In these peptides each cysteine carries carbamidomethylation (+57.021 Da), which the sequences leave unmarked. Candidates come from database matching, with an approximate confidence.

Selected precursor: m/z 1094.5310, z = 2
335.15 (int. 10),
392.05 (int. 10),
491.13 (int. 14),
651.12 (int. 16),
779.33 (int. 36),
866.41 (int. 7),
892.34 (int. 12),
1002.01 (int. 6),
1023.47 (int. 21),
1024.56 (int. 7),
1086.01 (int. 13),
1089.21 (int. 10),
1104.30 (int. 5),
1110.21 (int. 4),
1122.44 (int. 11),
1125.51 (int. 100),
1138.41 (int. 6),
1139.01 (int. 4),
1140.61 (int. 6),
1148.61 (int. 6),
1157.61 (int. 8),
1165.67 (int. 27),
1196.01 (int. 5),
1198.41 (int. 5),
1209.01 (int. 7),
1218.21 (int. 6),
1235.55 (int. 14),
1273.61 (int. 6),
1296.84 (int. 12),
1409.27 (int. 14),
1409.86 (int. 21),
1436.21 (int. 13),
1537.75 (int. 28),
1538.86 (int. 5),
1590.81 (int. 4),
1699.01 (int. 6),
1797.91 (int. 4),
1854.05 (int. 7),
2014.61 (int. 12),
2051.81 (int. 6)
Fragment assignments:
335.15  y2+
392.05  y3+
491.13  y4+
651.12  y5+
779.33  y6+
892.34  y7+
1023.47  y8+
1122.44  y9+
1235.55  y10+
1002.01  y18++
866.41  b9+
1165.67  b12+
1296.84  b13+
1409.86  b14+
1537.75  b15+
1854.05  b18+
1104.30  y9-H2O+
1148.61  b12-NH3+
1024.56  y8+ M+1
1538.86  b15+ M+1
Leading candidate: ANPAVVNAESLVMIQCVGCR
Chance of being right: 99%
Molecular formula: C90H154N28O29S3
Monoisotopic mass: 2187.0599 Da
Precursor mass error: -5.7 ppm
Explained intensity: 53%
Observed mass: 2187.047 Da
Residues whose order the peaks leave open: A1-N2, P3-E9, C19-R20

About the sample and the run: The sample originates from Desulfobacula toluolica Tol2. Experimental condition: strain: Tol2; material: cells. Digestion was done with trypsin. What were the spectra measured on? Bruker Daltonics amaZon series. Fragment m/z values are accurate only to about 0.5.